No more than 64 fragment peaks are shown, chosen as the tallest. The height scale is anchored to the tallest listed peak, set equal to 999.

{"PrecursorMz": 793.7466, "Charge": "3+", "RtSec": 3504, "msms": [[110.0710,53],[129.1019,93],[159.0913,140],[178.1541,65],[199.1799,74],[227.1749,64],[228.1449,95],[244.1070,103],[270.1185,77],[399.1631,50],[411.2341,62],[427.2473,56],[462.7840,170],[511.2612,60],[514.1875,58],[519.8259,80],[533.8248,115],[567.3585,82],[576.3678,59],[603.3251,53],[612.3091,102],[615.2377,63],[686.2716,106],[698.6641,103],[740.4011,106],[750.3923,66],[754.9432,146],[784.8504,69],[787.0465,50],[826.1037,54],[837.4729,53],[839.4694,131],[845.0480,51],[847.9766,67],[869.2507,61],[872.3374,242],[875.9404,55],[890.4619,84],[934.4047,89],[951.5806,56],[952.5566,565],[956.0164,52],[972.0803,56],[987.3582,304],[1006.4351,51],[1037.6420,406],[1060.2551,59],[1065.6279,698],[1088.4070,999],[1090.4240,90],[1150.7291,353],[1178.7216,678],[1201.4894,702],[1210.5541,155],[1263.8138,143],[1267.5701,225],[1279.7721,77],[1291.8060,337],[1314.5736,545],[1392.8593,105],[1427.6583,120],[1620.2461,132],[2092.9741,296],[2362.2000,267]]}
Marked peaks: 110.0710 [imm(H)]; 199.1799 [internal LI-CO]; 227.1749 [internal LI]; 228.1449 [b2]; 270.1185 [y2]; 399.1631 [y3]; 411.2341 [b8-H2O^2]; 511.2612 [b5]; 514.1875 [y4]; 612.3091 [b6]; 615.2377 [y5]; 686.2716 [y6]; 740.4011 [b7]; 839.4694 [b8]; 872.3374 [y8]; 875.9404 [y16-NH3^2]; 952.5566 [b9]; 987.3582 [y9]; 1037.6420 [a10]; 1065.6279 [b10]; 1088.4070 [y10]; 1150.7291 [a11]; 1178.7216 [b11]; 1201.4894 [y11]; 1263.8138 [a12]; 1291.8060 [b12]; 1314.5736 [y12]; 1392.8593 [b13]; 1427.6583 [y13]
Putative peptide: ARPDATKVLIIITDGEATDEHN
Conf.: 0.99
Calculated monoisotopic mass: 2378.2078 Da
Precursor error: +4.3 ppm
Share of listed intensity explained: 68%
Bonds covered: 16 of 21
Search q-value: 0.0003
Protein match: Integrin alpha-L (ITGAL, P61625)
Position in protein: 248-269
Species: Bos taurus
Precursor neutral mass: 2378.218 Da
Stretches of unproven order: A1-R2, P3-A5, G15-E16, H21-N22

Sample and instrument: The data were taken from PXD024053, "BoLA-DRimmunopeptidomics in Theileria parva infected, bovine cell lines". The sample originates from Bos taurus. The samples were not digested with a protease.